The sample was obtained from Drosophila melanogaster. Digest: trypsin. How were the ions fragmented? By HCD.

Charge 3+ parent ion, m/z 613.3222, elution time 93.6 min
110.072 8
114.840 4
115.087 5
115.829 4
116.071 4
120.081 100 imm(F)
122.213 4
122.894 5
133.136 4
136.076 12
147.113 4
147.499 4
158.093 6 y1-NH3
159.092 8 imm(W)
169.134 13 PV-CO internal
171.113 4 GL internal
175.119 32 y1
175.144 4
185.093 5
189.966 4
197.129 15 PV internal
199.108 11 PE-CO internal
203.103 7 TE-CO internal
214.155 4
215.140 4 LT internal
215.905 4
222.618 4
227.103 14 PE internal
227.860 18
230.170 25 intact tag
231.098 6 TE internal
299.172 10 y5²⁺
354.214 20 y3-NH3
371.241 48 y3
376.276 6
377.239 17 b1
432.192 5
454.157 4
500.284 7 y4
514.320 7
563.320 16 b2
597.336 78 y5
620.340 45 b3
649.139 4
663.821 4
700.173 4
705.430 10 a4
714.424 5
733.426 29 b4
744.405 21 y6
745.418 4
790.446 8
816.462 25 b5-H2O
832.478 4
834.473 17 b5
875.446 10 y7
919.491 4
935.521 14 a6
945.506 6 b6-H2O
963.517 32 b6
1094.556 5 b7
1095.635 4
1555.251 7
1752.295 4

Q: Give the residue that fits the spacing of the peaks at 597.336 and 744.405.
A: The interval measures 147.069 and matches phenylalanine (F), residue mass 147.068.

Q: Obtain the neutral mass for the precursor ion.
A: The m/z less the proton mass (1.00728), all multiplied by 3, is 1836.945 Da.

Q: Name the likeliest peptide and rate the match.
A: (+229.16)-FWGLTEMFPEPVR (prob. 99%)

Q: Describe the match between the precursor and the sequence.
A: Using the theoretical m/z of 613.3218, one obtains an error of +0.7 ppm.

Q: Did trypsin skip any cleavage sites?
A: No missed sites.

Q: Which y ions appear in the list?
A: y1, y3, y4, y5, y6 and y7.